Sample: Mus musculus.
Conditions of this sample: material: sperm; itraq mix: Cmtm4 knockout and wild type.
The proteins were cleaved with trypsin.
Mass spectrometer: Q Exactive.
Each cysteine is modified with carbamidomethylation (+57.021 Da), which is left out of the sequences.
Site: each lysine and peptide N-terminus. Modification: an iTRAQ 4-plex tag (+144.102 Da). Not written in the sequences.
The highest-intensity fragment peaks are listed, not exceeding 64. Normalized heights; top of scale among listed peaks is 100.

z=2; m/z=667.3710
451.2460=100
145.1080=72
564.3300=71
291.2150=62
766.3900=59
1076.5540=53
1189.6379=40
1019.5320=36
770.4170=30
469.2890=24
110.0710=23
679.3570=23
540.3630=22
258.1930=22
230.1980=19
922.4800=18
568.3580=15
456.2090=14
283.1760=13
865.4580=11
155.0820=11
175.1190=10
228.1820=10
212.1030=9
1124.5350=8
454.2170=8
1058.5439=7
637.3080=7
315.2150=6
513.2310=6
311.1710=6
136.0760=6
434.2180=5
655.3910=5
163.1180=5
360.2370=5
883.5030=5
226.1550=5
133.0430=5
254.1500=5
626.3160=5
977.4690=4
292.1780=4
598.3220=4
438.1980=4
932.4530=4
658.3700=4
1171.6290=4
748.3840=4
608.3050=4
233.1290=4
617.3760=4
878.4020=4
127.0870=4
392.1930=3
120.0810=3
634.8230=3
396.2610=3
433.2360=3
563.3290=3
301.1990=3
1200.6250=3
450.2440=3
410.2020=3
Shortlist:
1. LGPGVSDICK 99%
Modifications: only the fixed ones
Elemental formula: C52[13C]6H100N14[15N]2O17S
Precursor mass error: -3.0 ppm
Share of listed intensity explained: 77%
Cleavages seen: 9 of 9
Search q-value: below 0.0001
From protein: Prosaposin (Psap, Q61207)
Position in protein: 232-241
Protein's organism: Mus musculus
Precursor neutral mass: 1332.727 Da
Marked peaks: internal-GP-CO = 127.0870; immonium C(cam) = 133.0430; whole tag = 145.1080; internal-GP = 155.0820; internal-GPG = 212.1030; a1 = 230.1980; internal-PGV = 254.1500; b1 = 258.1930; y1 = 291.2150; internal-GPGV = 311.1710; b2 = 315.2150; y6++ = 433.2360; y2-NH3 = 434.2180; y2 = 451.2460; internal-PGVSD = 456.2090; b4 = 469.2890; a5 = 540.3630; y3 = 564.3300; b5 = 568.3580; b6 = 655.3910; precursor-H2O++ = 658.3700; y4 = 679.3570; y5-H2O = 748.3840; y5 = 766.3900; b7 = 770.4170; y6 = 865.4580; b8 = 883.5030; y7 = 922.4800; y8 = 1019.5320; y9-H2O = 1058.5439; y9 = 1076.5540